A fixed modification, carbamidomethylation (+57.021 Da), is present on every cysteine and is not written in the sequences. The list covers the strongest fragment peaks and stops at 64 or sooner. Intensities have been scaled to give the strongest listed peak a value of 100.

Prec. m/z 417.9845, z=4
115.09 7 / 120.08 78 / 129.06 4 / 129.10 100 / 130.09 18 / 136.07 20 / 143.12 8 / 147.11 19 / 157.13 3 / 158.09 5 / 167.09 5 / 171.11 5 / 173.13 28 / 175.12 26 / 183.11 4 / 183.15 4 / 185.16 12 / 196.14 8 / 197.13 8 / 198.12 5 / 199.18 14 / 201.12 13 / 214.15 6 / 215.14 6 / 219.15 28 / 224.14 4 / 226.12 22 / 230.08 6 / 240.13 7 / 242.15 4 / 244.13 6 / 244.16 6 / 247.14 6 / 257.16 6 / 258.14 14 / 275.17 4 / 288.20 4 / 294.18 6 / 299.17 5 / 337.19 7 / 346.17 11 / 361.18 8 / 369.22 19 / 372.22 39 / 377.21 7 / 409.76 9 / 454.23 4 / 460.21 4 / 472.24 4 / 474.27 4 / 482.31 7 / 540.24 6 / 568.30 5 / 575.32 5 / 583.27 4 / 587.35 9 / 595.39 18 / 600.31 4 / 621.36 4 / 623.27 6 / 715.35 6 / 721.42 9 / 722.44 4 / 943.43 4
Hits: {"LLKDNLEKDIDPQK": "90%"}
Theoretical neutral mass: 1667.9094 Da; Matched intensity: 31%; Bond coverage: 6 of 13; Source protein: CS domain-containing protein (PTTT1_LOCUS4428, A0A8J9SNE4); Species: Phaeodactylum tricornutum; Neutral mass: 1667.909 Da
Labelled peaks: y1-H2O = 129.10 | y1-NH3 = 130.09 | y1 = 147.11 | a2 = 199.18 | y4 2+ = 244.13 | y2-H2O = 257.16 | y2-NH3 = 258.14 | y2 = 275.17 | y3 = 372.22 | y10 2+ = 600.31 | y6 = 715.35

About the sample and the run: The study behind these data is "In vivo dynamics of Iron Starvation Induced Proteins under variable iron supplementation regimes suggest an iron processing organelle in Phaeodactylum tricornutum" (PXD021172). Taxonomy: Phaeodactylum tricornutum. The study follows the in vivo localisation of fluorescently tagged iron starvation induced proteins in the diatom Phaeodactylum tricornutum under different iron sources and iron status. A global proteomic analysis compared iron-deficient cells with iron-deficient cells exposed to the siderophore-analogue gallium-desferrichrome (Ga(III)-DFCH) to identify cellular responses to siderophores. Sample conditions: material: cells. Protease: trypsin. Instrument = Q Exactive Plus.